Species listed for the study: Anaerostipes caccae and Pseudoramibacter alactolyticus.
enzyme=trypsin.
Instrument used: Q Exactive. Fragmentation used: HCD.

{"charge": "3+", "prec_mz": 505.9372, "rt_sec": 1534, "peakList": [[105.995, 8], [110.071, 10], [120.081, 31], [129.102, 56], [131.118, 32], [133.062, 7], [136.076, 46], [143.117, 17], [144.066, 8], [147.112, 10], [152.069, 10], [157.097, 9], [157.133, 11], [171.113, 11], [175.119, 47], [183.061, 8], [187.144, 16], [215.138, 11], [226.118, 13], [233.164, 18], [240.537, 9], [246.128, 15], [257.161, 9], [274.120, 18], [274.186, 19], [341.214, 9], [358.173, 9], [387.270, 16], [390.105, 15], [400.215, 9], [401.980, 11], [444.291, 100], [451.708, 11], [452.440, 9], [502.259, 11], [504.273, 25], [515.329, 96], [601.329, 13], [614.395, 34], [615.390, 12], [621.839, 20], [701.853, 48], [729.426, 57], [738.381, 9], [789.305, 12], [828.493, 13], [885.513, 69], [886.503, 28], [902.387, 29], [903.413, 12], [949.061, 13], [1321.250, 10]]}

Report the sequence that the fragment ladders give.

A neutral mass of 1514.790 Da follows from the precursor at m/z 505.9372 with charge 3+.

y-ion series, C-terminus onward, starting at 19.018 (water plus a proton):
y1 175.119: +156.101 = R
y2 274.186: +99.067 = V
y3 387.270: +113.084 = L/I
y4 444.291: +57.021 = G
y5 515.329: +71.038 = A
y6 614.395: +99.066 = V
y7 729.426: +115.031 = D
y8 828.493: +99.067 = V
y9 885.513: +57.020 = G
Whole peptide (MH+) minus the last y ion: 630.28 = a gap of unknown composition

b series (read from the N-terminus; start 1.007, a proton):
b2 274.120: +273.113 = a gap, perhaps C(+57.02) + L/I, or S + W
b(n) 902.387: +628.267 = a gap of unknown composition

Given the precursor mass, the b ion at 274.120 and the y ion at 885.513 break bonds that are 357.17 apart: a gap of unknown composition

Result: <273.113><357.17>GVDVAGLVR, incomplete where a mass is shown. L is written for L/I.

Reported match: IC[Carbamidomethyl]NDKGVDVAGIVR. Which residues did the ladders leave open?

273.113 Da is IC[Carbamidomethyl], whose residues add up to 273.115.
357.17 Da is NDK, whose residues add up to 357.165.
The peptide's calculated mass is 1514.788 Da.

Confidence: 0.99
Peak labels:
  175.119 y1
  274.186 y2
  387.270 y3
  444.291 y4
  515.329 y5
  614.395 y6
  729.426 y7
  828.493 y8
  885.513 y9
  621.839 y12^2
  701.853 y13^2
  274.120 b2
  902.387 b8
  451.708 b8^2
  257.161 y2-NH3
  246.128 a2
  129.102 int. GV-CO
  143.117 int. VA-CO
  157.097 int. GV
  171.113 int. VA
  341.214 int. VAGI
  358.173 int. NDK
  390.105 int. C[Carbamidomethyl]ND
  400.215 int. DKGV